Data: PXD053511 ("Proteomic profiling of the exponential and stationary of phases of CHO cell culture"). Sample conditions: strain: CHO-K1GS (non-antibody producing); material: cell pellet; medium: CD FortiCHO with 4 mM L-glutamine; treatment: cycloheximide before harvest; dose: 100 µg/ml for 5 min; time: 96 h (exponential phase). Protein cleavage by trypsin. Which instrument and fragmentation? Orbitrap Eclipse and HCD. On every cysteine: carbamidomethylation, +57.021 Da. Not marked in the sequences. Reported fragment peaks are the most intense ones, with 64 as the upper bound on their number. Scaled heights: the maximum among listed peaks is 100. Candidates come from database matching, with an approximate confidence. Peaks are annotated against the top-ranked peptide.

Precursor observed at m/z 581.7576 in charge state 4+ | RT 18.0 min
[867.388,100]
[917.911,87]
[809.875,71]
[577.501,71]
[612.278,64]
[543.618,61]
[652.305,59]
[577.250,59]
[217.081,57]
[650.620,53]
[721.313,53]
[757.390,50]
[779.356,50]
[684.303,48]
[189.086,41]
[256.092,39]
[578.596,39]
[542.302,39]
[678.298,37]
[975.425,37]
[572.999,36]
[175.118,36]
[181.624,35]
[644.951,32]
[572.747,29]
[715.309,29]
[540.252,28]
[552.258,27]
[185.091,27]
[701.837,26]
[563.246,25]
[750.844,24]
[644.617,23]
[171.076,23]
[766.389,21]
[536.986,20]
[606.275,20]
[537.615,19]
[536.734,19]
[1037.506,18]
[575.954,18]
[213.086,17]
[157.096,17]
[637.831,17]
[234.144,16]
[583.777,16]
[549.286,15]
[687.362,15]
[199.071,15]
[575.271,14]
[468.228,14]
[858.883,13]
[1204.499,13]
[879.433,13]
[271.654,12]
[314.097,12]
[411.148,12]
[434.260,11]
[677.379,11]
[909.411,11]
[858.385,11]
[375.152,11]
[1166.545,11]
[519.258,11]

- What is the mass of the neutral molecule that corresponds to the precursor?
  Neutral mass = 4 × (m/z − 1.00728) = 2323.001 Da.

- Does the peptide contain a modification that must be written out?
  None.

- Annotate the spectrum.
  y_2 +SK (234.144), y_4 +SL (434.260), y_5 +D (549.286), y_6 +K (677.379), y_8 +SD (879.433), y_10 +SA (1037.506), y_10++ (519.258), y_11 +E (1166.545), y_11++ (583.777), y_12++ +H (652.305), y_13++ +V (701.837), y_13+++ (468.228), y_15++ +SE (809.875), y_15+++ (540.252), y_16++ +D (867.388), y_16+++ (578.596), y_17++ +T (917.911), y_17+++ (612.278), y_18++ +D (975.425), y_18+++ (650.620), y_19+++ +T (684.303), b_4 (375.152), y_16-H2O++ (858.385), y_16-NH3++ (858.883), b_3-H2O (256.092), parent-H2O++++ (577.250), parent-NH3++++ (577.501), int SE-CO (189.086), int SE-H2O (199.071), int SE (217.081)

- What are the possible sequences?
  GSETDTDSEVHESASDKDSLSK 0.99

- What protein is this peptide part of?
  Protein PRRC2C isoform X2 (Prrc2c, A0A9J7JSD1), residues 1246 to 1267; the same sequence is also encoded elsewhere (other genes: 1).

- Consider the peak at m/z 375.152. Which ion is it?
  The ion observed at m/z 375.152 is b_4. It represents the first 4 residues (GSET), charge 1+.

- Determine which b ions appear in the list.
  b4.

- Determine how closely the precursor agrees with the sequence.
  Theoretical m/z = 581.7557, thus error = +3.3 ppm.